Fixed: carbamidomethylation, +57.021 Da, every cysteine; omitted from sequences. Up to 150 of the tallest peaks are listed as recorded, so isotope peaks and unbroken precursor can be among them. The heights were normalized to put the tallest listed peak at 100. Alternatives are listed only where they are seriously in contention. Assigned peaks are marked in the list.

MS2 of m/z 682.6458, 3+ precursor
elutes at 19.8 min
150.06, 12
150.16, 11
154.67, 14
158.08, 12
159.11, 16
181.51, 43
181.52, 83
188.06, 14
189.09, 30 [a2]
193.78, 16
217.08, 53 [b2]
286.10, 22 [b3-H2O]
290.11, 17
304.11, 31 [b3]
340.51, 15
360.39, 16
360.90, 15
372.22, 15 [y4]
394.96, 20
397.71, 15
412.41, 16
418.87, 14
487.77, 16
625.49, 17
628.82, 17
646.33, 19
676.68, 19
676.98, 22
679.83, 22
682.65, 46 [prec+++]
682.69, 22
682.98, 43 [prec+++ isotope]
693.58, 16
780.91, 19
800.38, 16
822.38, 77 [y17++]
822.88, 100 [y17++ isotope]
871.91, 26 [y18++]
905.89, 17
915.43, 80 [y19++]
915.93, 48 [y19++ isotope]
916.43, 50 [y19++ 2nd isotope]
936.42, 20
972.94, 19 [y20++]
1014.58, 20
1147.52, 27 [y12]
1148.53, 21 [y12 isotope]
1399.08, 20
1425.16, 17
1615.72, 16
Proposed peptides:
1. TDSVGDNPISGKGDDSEAGPK - 90%
Modified residues: none
Calculated monoisotopic mass: 2044.9185 Da
Protein match: ABC transporter domain-containing protein (CHLRE_04g224500v5, A0A2K3DUH3)
Position in protein: 991-1011
Neutral mass: 2044.916 Da
Stretches of unproven order: G5-I9, S10-E17, A18-K21

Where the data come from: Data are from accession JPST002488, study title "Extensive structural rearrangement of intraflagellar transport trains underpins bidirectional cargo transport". Sample source (organism): Chlamydomonas reinhardtii. Deciliated cilia cross-linked in situ with 1 mM DSSO, acetone precipitated, reduced, alkylated, digested with trypsin/LysC, C18 desalted, fractionated by Superdex 30 size exclusion chromatography; Orbitrap Eclipse LC-MS with FAIMS at several compensation voltages. Sample conditions: strain: CC-4422 (dhc1b-3, mt+); genotype: dhc1b-3 temperature-sensitive dynein-2 heavy chain mutant; material: cilia; treatment: 34 °C for 10 hours, in situ DSSO cross-linking; medium: Tris-acetate-phosphate (TAP); extract: DSSO cross-linked peptides, size exclusion chromatography fraction; fraction: SEC C4. Digest: trypsin. Spectra from Orbitrap Eclipse.